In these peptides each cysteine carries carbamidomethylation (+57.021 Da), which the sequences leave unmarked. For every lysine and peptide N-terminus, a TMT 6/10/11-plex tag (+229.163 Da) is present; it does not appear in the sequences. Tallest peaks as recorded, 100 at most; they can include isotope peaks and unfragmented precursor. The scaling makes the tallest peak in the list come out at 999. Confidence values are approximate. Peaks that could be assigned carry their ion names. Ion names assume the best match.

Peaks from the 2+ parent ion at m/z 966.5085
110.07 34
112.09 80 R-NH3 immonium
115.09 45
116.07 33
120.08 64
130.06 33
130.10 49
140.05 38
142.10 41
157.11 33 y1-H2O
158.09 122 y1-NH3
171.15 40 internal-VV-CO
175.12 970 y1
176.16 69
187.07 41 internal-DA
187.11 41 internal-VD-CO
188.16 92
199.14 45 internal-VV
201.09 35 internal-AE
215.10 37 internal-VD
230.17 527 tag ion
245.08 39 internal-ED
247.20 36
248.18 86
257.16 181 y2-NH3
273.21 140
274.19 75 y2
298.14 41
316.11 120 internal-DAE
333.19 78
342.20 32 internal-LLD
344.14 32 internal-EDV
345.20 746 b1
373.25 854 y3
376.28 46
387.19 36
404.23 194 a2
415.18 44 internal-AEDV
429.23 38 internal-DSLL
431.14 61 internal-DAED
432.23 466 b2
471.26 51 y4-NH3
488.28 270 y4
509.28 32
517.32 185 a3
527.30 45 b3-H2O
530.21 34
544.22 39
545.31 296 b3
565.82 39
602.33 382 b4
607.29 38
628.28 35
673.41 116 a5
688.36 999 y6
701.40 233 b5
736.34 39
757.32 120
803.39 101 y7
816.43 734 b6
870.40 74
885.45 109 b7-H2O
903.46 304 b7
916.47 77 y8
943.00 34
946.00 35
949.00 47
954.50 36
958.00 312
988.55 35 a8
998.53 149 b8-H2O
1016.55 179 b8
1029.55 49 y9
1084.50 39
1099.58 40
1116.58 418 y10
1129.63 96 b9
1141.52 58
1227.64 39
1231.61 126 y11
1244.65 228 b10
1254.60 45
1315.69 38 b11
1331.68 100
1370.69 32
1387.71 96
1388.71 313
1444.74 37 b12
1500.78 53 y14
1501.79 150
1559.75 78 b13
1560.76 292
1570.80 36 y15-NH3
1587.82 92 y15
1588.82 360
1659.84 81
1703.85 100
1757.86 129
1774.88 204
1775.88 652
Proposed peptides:
1) DSLGVDSLLDAEDVVR	0.99
Mods: only the fixed ones; Matched intensity: 69%; Bond coverage: 15 of 15; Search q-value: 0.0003; Source protein: Calponin-homology (CH) domain-containing protein (NEMVEDRAFT_v1g105300, A7S5D1); Position in protein: 194-209; Organism: Nematostella vectensis; Precursor neutral mass: 1931.002 Da

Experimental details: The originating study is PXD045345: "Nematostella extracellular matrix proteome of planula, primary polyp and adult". The sample under study is from Nematostella vectensis. Experimental condition: material: decellularized mesoglea (extracellular matrix). The protease used was trypsin. Acquired on Q Exactive.